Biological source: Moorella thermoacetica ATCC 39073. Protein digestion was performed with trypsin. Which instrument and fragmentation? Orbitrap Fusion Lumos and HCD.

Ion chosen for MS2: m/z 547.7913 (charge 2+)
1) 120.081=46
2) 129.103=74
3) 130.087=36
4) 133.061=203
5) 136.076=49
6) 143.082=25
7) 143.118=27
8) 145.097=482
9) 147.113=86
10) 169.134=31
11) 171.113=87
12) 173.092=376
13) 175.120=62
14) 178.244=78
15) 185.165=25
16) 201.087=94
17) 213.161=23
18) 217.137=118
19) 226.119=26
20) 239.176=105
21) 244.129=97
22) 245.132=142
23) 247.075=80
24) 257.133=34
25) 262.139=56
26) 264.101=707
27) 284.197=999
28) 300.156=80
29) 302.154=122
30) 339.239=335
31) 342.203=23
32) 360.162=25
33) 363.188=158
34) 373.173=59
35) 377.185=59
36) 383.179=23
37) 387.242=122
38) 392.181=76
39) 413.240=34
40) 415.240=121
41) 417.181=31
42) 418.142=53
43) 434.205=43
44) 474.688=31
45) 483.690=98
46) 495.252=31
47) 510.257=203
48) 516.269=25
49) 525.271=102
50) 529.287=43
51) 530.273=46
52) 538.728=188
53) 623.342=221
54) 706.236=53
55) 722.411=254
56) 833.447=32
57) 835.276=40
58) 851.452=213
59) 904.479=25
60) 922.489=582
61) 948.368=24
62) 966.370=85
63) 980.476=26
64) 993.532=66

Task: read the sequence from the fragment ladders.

Precursor: m/z 547.7913; charge: 2+; neutral mass: 1093.568 Da.

From a start of water plus a proton (19.018), the y ions read from the C-terminal end:
y1 147.113: +128.095 = K
y2 262.139: +115.026 = D
y3 363.188: +101.049 = T
y4 510.257: +147.069 = F
y5 623.342: +113.085 = L/I
y6 722.411: +99.069 = V
y7 851.452: +129.041 = E
y8 922.489: +71.037 = A
y9 993.532: +71.043 = A
From the final y ion to the whole peptide (MH+): 101.04 = T

b ions in order from the N-terminus, measured from a proton (1.007):
b2 173.092: +172.085 = a gap consistent with A + T
b3 244.129: +71.037 = A
b4 373.173: +129.044 = E
b? 833.447: +460.274 = a gap (residues unknown)
Delta (MH+ - H2O - last b): 243.12 = a gap consistent with D + K, or G + W, or R + S

Match = TAAEVLFTDK, mass (calc.) = 1093.566 Da. These steps cannot tell L from I.

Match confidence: very high, 99%
Peak labels: immonium F (120.081), y_1-18 (129.103), y_1-17 (130.087), a_2 (145.097), y_1 (147.113), b_2 (173.092), b_3-18 (226.119), b_3 (244.129), y_2 (262.139), AEV internal (300.156), EVL internal (342.203), y_3 (363.188), b_4 (373.173), AEVL internal (413.240), y_4 (510.257), y_5 (623.342), y_6 (722.411), b_8 (833.447), y_7 (851.452), y_8-18 (904.479), y_8 (922.489), y_9 (993.532)